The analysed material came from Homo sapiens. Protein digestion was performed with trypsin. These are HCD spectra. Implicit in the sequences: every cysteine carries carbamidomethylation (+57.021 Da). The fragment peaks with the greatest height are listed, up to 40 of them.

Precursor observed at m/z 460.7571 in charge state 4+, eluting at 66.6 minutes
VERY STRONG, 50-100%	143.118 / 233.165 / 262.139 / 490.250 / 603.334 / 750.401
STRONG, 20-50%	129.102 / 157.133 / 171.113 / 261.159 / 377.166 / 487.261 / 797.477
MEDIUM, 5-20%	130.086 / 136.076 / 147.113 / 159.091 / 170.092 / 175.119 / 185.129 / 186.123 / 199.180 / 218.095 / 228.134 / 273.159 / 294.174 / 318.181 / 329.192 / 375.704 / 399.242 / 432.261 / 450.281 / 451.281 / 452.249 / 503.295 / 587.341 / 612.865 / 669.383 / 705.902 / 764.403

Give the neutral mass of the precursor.
1838.999 Da, calculated as (m/z − 1.00728) × 4.

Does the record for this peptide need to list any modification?
Negative.

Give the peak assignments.
y1-H2O 129.102; y1-NH3 130.086; y1 147.113; a2 157.133; imm. W 159.091; b2 185.129; y4²⁺ 294.174; y6²⁺ 399.242; y3 450.281; y4 587.341; y10²⁺ 612.865; y11²⁺ 705.902; y6 797.477

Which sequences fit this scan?
ALNMWGKEIPLHFRK (prob. 0.99)

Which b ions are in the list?
b2.